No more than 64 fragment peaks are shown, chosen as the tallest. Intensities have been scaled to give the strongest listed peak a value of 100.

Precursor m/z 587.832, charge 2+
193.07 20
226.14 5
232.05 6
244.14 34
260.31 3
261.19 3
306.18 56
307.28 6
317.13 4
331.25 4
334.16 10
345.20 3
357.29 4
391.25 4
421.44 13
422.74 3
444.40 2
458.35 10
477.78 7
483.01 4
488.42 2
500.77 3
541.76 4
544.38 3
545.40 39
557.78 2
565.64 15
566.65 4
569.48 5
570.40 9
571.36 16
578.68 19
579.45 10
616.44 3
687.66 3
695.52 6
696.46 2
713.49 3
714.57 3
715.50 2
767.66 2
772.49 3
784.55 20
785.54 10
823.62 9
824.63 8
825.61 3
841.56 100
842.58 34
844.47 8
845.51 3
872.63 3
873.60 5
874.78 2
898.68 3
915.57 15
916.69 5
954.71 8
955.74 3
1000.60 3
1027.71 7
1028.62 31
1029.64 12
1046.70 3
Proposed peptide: (cam)-YLGPAREAIK (prob. 80%)
Observed mass: 1173.649 Da
Annotation: a1 (193.07), y2 (260.31), a2 (306.18), y3 (331.25), b2 (334.16), b3 (391.25), y8++ (421.44), b8++ (458.35), b4 (488.42), prec-H2O++ (578.68), y5 (616.44), y7 (784.55), y7 M+1 (785.54), y8-H2O (823.62), y8 (841.56), y8 M+1 (842.58), b7 (844.47), b7 M+1 (845.51), b8 (915.57), b8 M+1 (916.69), y9 (954.71), y9 M+1 (955.74), a9 (1000.60), b9 (1028.62), b9 M+1 (1029.64)

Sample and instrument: The sample material stems from Bacillus subtilis subsp. subtilis str. 168. The sample: strain: 168 trp+; material: cells; extract: Lys-C digest; method: LTQ Orbitrap Elite, CID. For these spectra the fragmentation method was CID. Low-resolution MS/MS; allow 0.5 m/z on fragment masses.